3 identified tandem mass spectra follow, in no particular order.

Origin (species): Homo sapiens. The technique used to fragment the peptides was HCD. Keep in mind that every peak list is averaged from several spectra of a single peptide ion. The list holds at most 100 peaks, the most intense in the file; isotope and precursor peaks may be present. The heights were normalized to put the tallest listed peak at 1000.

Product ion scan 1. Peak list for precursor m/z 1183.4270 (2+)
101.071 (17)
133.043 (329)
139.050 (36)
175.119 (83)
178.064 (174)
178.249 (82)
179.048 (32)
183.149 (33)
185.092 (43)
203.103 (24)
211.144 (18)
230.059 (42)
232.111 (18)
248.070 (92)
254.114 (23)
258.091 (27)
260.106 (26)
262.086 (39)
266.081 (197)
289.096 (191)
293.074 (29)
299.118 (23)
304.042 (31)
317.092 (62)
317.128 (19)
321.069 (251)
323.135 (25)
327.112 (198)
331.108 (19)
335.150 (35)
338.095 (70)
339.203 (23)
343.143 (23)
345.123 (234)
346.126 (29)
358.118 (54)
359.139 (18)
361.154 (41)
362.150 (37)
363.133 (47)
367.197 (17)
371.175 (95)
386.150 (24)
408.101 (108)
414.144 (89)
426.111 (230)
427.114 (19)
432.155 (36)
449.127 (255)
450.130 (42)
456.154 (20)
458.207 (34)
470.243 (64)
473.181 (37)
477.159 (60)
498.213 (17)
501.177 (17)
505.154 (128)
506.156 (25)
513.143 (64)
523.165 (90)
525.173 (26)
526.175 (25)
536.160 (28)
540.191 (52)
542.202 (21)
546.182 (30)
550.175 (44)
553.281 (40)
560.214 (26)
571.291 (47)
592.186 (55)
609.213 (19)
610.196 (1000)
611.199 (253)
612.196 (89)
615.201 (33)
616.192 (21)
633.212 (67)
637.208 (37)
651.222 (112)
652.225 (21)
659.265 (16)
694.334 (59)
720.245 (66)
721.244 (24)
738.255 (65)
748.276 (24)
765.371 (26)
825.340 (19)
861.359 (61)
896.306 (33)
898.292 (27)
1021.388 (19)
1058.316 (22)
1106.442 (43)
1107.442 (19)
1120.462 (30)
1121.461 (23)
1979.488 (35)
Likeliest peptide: TTC(cam)C(cam)QPIC(cam)VTSC(cam)C(cam)QPSC(cam)C(cam)S
Probability correct: 99%
Chemical formula: C87H144N28O35S7
Identified fragments: 266.081 (y2); 426.111 (y3); 513.143 (y4); 610.196 (y5); 738.255 (y6); 898.292 (y7); 1058.316 (y8); 203.103 (b2); 363.133 (b3); 523.165 (b4); 651.222 (b5); 748.276 (b6); 861.359 (b7); 1021.388 (b8); 1120.462 (b9); 248.070 (y2-H2O); 408.101 (y3-H2O); 592.186 (y5-H2O); 720.245 (y6-H2O); 185.092 (b2-H2O); 345.123 (b3-H2O); 505.154 (b4-H2O); 633.212 (b5-H2O); 183.149 (internal PI-CO); 211.144 (internal PI); 232.111 (internal C(cam)V-CO); 260.106 (internal C(cam)V); 262.086 (internal TC(cam)); 289.096 (internal C(cam)Q); 293.074 (internal C(cam)C(cam)-CO); 321.069 (internal C(cam)C(cam)); 339.203 (internal QPI); 343.143 (internal C(cam)VT-H2O); 361.154 (internal C(cam)VT); 371.175 (internal PIC(cam)); 386.150 (internal C(cam)QP); 449.127 (internal C(cam)C(cam)Q); 470.243 (internal PIC(cam)V); 473.181 (internal C(cam)QPS); 536.160 (internal SC(cam)C(cam)Q); 546.182 (internal C(cam)C(cam)QP); 550.175 (internal TC(cam)C(cam)Q); 571.291 (internal PIC(cam)VT); 101.071 (Imm-Q); 133.043 (Imm-C(cam)); 346.126 (b3-H2O iso1); 427.114 (y3 iso1); 450.130 (internal C(cam)C(cam)Q iso1); 506.156 (b4-H2O iso1); 611.199 (y5 iso1); 612.196 (y5 iso2); 652.225 (b5 iso1); 721.244 (y6-H2O iso1); 1121.461 (b9 iso1)

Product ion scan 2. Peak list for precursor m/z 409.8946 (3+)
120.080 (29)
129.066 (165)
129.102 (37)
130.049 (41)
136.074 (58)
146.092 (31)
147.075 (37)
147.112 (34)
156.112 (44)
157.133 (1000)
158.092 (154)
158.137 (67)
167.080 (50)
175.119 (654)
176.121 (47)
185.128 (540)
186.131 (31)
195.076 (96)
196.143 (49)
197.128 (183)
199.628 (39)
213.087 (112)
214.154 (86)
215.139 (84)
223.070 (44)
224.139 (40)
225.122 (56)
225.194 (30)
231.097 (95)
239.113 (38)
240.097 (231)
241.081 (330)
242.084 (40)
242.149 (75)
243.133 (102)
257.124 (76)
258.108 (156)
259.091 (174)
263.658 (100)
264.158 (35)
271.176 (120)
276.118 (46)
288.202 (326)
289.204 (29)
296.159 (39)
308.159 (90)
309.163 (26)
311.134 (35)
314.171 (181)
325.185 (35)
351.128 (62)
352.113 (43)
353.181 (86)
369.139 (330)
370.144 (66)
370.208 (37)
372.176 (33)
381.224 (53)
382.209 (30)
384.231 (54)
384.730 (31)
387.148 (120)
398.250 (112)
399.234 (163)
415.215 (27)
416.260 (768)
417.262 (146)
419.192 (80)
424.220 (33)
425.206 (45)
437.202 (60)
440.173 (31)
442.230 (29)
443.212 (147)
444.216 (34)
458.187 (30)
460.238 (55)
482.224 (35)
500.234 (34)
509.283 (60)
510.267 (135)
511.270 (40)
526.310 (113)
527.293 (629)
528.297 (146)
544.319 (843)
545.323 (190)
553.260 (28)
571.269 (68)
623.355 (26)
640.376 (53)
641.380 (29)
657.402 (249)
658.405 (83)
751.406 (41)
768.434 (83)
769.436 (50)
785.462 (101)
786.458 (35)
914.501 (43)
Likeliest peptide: ALEEQLQQIR
Probability correct: 99%
Chemical formula: C52H90N16O18
Identified fragments: 175.119 (y1); 288.202 (y2); 416.260 (y3); 544.319 (y4); 657.402 (y5); 785.462 (y6); 914.501 (y7); 185.128 (b2); 314.171 (b3); 443.212 (b4); 571.269 (b5); 158.092 (y1-NH3); 271.176 (y2-NH3); 398.250 (y3-H2O); 399.234 (y3-NH3); 526.310 (y4-H2O); 527.293 (y4-NH3); 640.376 (y5-NH3); 768.434 (y6-NH3); 296.159 (b3-H2O); 425.206 (b4-H2O); 553.260 (b5-H2O); 157.133 (a2); 415.215 (a4); 214.154 (internal QL-CO); 215.139 (internal LE-CO); 225.122 (internal LE-H2O); 231.097 (internal EE-CO); 240.097 (internal EQ-H2O); 241.081 (internal EE-H2O); 242.149 (internal QL); 243.133 (internal LE); 257.124 (internal QQ); 258.108 (internal EQ); 259.091 (internal EE); 369.139 (internal EEQ-H2O); 370.208 (internal QLQ); 372.176 (internal LEE); 387.148 (internal EEQ); 500.234 (internal LEEQ); 158.137 (a2 iso1); 176.121 (y1 iso1); 186.131 (b2 iso1); 242.084 (internal EE-H2O iso1); 289.204 (y2 iso1); 370.144 (internal EEQ-H2O iso1); 417.262 (y3 iso1); 444.216 (b4 iso1); 528.297 (y4-NH3 iso1); 545.323 (y4 iso1); 641.380 (y5-NH3 iso1); 658.405 (y5 iso1); 769.436 (y6-NH3 iso1); 786.458 (y6 iso1)

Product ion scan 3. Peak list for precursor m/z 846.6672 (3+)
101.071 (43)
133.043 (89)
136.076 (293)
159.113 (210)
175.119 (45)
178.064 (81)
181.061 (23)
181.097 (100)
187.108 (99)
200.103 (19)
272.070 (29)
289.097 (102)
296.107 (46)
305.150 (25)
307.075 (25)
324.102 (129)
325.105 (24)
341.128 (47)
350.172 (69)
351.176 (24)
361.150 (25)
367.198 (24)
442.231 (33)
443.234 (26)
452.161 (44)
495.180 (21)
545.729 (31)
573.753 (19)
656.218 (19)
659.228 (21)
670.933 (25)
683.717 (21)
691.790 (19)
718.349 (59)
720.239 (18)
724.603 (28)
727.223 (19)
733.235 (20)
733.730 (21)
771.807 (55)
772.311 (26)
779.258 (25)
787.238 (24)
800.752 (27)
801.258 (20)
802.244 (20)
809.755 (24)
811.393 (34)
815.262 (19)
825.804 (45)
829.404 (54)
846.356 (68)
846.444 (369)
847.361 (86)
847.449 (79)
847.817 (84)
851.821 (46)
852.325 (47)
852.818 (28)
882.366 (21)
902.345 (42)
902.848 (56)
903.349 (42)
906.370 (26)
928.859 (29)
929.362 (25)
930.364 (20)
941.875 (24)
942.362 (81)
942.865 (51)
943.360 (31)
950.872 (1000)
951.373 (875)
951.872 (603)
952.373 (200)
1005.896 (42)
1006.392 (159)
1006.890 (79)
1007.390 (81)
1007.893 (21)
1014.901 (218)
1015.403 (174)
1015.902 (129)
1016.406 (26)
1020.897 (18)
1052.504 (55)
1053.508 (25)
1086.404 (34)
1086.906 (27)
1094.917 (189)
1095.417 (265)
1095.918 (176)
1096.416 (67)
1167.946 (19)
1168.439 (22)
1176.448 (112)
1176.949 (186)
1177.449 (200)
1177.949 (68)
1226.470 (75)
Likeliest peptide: SVYC(cam)QPTC(cam)C(cam)RPSC(cam)GQTTC(cam)C(cam)R
Probability correct: 99%
Chemical formula: C96H156N34O35S6
Identified fragments: 175.119 (y1); 495.180 (y3); 1226.470 (y10); 691.790 (y11++); 771.807 (y12++); 851.821 (y13++); 902.345 (y14++); 950.872 (y15++); 1014.901 (y16++); 1094.917 (y17++); 1176.448 (y18++); 187.108 (b2); 350.172 (b3); 942.362 (y15-NH3++); 1005.896 (y16-H2O++); 1006.392 (y16-NH3++); 1086.404 (y17-NH3++); 159.113 (a2); 289.097 (internal C(cam)Q); 296.107 (internal YC(cam)-CO); 324.102 (internal YC(cam)); 452.161 (internal YC(cam)Q); 101.071 (Imm-Q); 133.043 (Imm-C(cam)); 136.076 (Imm-Y); 325.105 (internal YC(cam) iso1); 351.176 (b3 iso1); 772.311 (y12++ iso1); 852.325 (y13++ iso1); 852.818 (y13++ iso2); 902.848 (y14++ iso1); 903.349 (y14++ iso2); 942.865 (y15-NH3++ iso1); 943.360 (y15-NH3++ iso2); 951.373 (y15++ iso1); 951.872 (y15++ iso2); 952.373 (y15++ iso3); 1006.890 (y16-NH3++ iso1); 1007.390 (y16-NH3++ iso2); 1007.893 (y16-NH3++ iso3); 1015.403 (y16++ iso1); 1015.902 (y16++ iso2); 1016.406 (y16++ iso3); 1086.906 (y17-NH3++ iso1); 1095.417 (y17++ iso1); 1095.918 (y17++ iso2); 1096.416 (y17++ iso3); 1176.949 (y18++ iso1); 1177.449 (y18++ iso2); 1177.949 (y18++ iso3)